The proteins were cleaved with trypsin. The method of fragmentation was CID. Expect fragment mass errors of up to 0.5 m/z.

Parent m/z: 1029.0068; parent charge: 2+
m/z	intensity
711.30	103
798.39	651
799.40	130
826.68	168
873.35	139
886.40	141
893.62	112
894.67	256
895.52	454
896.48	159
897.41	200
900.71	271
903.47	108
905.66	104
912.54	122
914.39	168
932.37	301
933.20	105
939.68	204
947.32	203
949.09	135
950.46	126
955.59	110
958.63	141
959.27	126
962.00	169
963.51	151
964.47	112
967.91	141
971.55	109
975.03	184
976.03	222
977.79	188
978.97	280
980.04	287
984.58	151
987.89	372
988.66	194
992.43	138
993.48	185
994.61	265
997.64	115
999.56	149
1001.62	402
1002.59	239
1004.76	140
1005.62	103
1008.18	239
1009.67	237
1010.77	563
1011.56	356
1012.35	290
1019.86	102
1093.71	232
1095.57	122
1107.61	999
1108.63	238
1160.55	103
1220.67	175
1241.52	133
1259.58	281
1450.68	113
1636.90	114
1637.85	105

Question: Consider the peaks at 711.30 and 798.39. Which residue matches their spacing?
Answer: It works out to 87.09, which fits serine (S) (residue mass 87.03).

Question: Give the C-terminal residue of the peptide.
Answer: Lysine [K].

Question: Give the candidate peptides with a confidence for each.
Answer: SLGYGEDDLPLVSYQSVSK [very strong, 99%]

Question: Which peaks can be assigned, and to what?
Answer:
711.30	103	y6
798.39	651	y7
799.40	130	y7 iso1
826.68	168	?
873.35	139	?
886.40	141	?
893.62	112	?
894.67	256	?
895.52	454	?
896.48	159	?
897.41	200	y8
900.71	271	?
903.47	108	?
905.66	104	?
912.54	122	?
914.39	168	?
932.37	301	b9-H2O
933.20	105	b9-H2O iso1
939.68	204	?
947.32	203	?
949.09	135	?
950.46	126	b9
955.59	110	?
958.63	141	?
959.27	126	?
962.00	169	?
963.51	151	?
964.47	112	?
967.91	141	?
971.55	109	?
975.03	184	?
976.03	222	?
977.79	188	?
978.97	280	?
980.04	287	?
984.58	151	?
987.89	372	?
988.66	194	?
992.43	138	?
993.48	185	y9-NH3
994.61	265	?
997.64	115	?
999.56	149	?
1001.62	402	?
1002.59	239	?
1004.76	140	?
1005.62	103	?
1008.18	239	?
1009.67	237	?
1010.77	563	y9
1011.56	356	?
1012.35	290	?
1019.86	102	p-H2O++
1093.71	232	?
1095.57	122	?
1107.61	999	y10
1108.63	238	y10 iso1
1160.55	103	b11
1220.67	175	y11
1241.52	133	b12-H2O
1259.58	281	b12
1450.68	113	y13
1636.90	114	y15
1637.85	105	?